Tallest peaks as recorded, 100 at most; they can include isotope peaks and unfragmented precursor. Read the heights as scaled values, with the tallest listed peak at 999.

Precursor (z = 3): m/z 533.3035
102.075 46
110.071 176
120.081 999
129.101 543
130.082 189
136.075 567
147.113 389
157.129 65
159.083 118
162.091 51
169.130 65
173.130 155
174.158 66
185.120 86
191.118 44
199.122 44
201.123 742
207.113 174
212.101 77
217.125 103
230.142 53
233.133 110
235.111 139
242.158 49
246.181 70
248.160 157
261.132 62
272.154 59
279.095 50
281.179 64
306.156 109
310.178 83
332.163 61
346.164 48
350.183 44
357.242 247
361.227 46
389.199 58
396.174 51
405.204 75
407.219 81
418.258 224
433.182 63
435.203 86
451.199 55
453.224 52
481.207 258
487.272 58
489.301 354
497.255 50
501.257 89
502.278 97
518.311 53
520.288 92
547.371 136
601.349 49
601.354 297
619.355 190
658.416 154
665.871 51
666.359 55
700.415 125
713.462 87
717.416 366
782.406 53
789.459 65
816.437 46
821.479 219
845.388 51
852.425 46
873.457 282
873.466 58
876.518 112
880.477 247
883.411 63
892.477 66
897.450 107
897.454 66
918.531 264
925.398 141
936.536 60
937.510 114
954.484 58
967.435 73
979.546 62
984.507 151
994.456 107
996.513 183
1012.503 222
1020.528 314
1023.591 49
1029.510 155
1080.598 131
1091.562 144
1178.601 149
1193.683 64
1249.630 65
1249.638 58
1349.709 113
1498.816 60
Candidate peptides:
1) VPAHLTVYDIAGLTK: almost certain
Formula: C74H120N18O21; Mass error: +0.7 ppm; Share of listed intensity explained: 37%; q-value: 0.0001; Order not shown by the fragments: P2-A3, G12-L13
Assigned peaks:
110.071: imm. H
129.101: y1-H2O
136.075: imm. Y
147.113: y1
169.130: a2
201.123: y4-NH3++
248.160: y2
306.156: PAH internal
310.178: b6++
418.258: y4
489.301: y5
518.311: b5
520.288: PAHLT internal
601.349: b6-H2O
619.355: b6
665.871: y12++
700.415: b7-H2O
717.416: y7
880.477: y8
979.546: y9
996.513: b9
1080.598: y10
1193.683: y11
1498.816: y14

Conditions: Protein cleavage by trypsin.